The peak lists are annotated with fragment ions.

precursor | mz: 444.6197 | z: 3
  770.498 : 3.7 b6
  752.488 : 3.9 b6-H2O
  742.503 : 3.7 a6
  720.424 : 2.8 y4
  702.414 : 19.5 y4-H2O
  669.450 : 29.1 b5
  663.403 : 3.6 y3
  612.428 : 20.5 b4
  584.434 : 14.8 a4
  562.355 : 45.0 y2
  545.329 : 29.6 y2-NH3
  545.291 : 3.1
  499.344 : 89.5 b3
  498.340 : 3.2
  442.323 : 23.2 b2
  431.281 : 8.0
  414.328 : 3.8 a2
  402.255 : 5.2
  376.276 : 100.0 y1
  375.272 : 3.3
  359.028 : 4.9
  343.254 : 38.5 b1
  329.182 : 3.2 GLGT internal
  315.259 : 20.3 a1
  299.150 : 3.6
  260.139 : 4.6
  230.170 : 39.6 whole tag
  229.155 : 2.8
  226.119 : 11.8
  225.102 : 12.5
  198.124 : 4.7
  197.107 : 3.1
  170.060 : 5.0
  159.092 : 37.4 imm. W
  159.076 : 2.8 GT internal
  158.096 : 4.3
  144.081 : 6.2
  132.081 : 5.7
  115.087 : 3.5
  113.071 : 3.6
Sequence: [TMT6plex]-IVGLGTWK[TMT6plex] - 99%
Modifications: a TMT 6/10/11-plex tag on the N-terminus and a TMT 6/10/11-plex tag on K8; Precursor mass error: -0.4 ppm; Matched intensity: 84%; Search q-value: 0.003; From protein: Aldo-keto reductase family 1 member B10 (AKR1B10, O60218); Organism: Homo sapiens; Specificity: one end was not made by the enzyme

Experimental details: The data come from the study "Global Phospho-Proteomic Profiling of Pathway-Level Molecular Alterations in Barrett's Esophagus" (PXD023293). The biological source of the sample is Homo sapiens. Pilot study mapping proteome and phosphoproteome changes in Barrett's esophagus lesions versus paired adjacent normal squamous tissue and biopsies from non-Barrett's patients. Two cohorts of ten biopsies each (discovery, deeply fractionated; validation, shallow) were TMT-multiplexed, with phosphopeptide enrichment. Experimental condition: material: esophageal biopsy; multiplexed: Barrett's esophagus, paired adjacent normal and non-Barrett's control biopsies. Protein cleavage by trypsin. Note that the instrument was Q Exactive HF-X. Fragment m/z values are singly charged equivalents where a charge could be assigned, and as recorded otherwise.